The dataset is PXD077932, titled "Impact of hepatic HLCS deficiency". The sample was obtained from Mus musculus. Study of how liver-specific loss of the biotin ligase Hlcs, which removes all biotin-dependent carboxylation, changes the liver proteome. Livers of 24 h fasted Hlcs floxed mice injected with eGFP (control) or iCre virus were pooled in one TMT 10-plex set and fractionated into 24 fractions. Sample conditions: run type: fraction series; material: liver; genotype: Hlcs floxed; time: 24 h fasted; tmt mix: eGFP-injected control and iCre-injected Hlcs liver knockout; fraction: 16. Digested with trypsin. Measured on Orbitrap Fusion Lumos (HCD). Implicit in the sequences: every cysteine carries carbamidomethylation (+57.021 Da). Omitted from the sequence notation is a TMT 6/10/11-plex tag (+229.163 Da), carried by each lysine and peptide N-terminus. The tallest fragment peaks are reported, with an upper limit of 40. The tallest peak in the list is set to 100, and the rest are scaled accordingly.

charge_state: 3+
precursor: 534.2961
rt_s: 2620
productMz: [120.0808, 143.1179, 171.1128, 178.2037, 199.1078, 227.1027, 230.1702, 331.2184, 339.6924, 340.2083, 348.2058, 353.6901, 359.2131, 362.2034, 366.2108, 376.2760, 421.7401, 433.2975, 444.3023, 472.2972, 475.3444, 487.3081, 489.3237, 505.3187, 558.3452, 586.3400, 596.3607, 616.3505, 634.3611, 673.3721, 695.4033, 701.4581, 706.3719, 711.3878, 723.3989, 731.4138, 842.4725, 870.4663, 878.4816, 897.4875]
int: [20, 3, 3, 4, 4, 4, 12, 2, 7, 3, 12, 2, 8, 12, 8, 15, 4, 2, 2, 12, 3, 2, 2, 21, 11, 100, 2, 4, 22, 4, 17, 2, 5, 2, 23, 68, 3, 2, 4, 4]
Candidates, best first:
#1 ELNHFPEEK, 0.99
Formula: C67[13C]8H115N15[15N]2O21; Precursor error: +0.1 ppm; Explained intensity: 87%; Bond coverage: 8 of 8; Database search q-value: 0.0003; Protein match: Ferrochelatase, mitochondrial (Fech, P22315); Species: Mus musculus
Fragment assignments:
ion	m/z
y1	376.2760
y2	505.3187
y3	634.3611
y4	731.4138
y4^2+	366.2108
y5	878.4816
b1	359.2131
b2	472.2972
b3	586.3400
b4	723.3989
b4^2+	362.2034
b5	870.4663
y2-H2O	487.3081
y3-H2O	616.3505
b4-NH3	706.3719
b4-NH3^2+	353.6901
a1	331.2184
a2	444.3023
a3	558.3452
a4	695.4033
a5	842.4725
internal-PE-CO	199.1078
internal-PE	227.1027
immonium F	120.0808
cleaved tag	230.1702